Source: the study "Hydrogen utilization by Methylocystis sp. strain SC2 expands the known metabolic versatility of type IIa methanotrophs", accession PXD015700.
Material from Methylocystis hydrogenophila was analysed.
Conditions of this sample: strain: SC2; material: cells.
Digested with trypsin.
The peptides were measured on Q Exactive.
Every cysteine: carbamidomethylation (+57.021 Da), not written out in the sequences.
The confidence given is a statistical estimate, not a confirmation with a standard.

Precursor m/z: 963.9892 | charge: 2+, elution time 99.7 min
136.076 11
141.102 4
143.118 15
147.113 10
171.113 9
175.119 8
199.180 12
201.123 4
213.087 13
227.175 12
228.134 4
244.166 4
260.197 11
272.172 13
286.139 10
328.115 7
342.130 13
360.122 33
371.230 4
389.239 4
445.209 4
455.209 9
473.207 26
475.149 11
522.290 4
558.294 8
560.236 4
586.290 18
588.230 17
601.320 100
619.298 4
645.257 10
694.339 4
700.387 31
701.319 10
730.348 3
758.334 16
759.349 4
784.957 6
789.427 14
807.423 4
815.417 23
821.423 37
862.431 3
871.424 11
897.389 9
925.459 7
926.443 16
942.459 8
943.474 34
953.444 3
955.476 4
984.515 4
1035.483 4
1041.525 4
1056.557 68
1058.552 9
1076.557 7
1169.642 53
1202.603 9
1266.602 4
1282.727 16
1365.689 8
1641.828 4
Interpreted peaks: 147.113 (y1); 260.197 (y2); 389.239 (y3); 601.320 (y5); 700.387 (y6); 815.417 (y7); 943.474 (y8); 1056.557 (y9); 1169.642 (y10); 1282.727 (y11); 1641.828 (y14); 821.423 (y14++); 171.113 (b2); 286.139 (b3); 645.257 (b6); 758.334 (b7); 871.424 (b8); 984.515 (b9); 371.230 (y3-H2O); 925.459 (y8-H2O); 926.443 (y8-NH3); 789.427 (y14-CH4SO++); 694.339 (b7-CH4SO); 807.423 (b8-CH4SO); 143.118 (a2); 730.348 (a7); 955.476 (parent-NH3++); 199.180 (internal II-CO); 213.087 (internal DP); 227.175 (internal II); 328.115 (internal DPD); 342.130 (internal PDE); 360.122 (internal PDM(+15.99)); 473.207 (internal PDM(+15.99)I); 475.149 (internal DPDM(+15.99)); 586.290 (internal PDM(+15.99)II)
Call: GIDPDM(+15.99)IILQDVPDELK
Estimated probability: 0.99
Modified residues: oxidation on M6
Molecular formula: C84H139N19O30S
Mass error: -0.9 ppm
Bond coverage: 12 of 16
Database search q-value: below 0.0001